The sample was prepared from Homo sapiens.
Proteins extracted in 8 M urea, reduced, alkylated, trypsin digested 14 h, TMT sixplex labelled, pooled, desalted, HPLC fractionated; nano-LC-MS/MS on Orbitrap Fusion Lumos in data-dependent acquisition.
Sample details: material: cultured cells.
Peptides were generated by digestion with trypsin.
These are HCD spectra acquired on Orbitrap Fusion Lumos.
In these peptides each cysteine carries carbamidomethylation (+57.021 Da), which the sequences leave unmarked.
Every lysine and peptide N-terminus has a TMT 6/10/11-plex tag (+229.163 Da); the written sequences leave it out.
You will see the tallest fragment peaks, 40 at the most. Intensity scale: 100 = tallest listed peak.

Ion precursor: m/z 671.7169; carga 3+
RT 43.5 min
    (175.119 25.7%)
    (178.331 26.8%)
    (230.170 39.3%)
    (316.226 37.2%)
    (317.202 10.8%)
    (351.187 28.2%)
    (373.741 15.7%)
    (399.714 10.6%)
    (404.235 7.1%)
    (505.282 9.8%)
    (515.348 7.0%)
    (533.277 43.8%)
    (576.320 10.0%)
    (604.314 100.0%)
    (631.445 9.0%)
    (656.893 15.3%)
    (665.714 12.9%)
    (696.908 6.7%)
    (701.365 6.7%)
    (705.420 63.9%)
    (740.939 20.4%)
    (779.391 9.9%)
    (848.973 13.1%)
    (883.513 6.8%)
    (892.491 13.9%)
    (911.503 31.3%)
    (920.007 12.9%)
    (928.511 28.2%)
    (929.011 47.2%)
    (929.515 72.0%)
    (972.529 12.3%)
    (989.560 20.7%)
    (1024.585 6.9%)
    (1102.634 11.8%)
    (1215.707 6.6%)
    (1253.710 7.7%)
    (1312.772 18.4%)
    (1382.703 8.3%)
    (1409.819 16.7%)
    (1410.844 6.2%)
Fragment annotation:
175.119  y1 +R
631.445  y3 +VK
316.226  y3²⁺
373.741  y4²⁺ +D
989.560  y6 +NE
1102.634  y7 +I
1312.772  y9 +PL
656.893  y9²⁺
1409.819  y10 +P
705.420  y10²⁺
740.939  y11²⁺ +A
848.973  y13²⁺ +SE
317.202  b1 +S
404.235  b2 +S
533.277  b3 +E
604.314  b4 +A
701.365  b5 +P
911.503  b7 +PL
1024.585  b8 +I
1382.703  b11 +NED
920.007  b13²⁺ +VK
515.348  y2-NH3
972.529  y6-NH3
696.908  y10-NH3²⁺
505.282  a3
576.320  a4
883.513  a7
665.714  p-H2O³⁺
230.170  intact tag
Interpretation: SSEAPPLINEDVKR 99%
Modified residues: only the fixed ones
Elemental formula: C82[13C]8H151N21[15N]2O28
Precursor mass error: -1.0 ppm
Share of listed intensity explained: 70%
Bond coverage: 10 of 13
Protein match: Dolichyl-diphosphooligosaccharide--protein glycosyltransferase subunit 1 (RPN1, P04843)
Protein's organism: Homo sapiens
Precursor neutral mass: 2012.129 Da
Specificity: one end was not made by the enzyme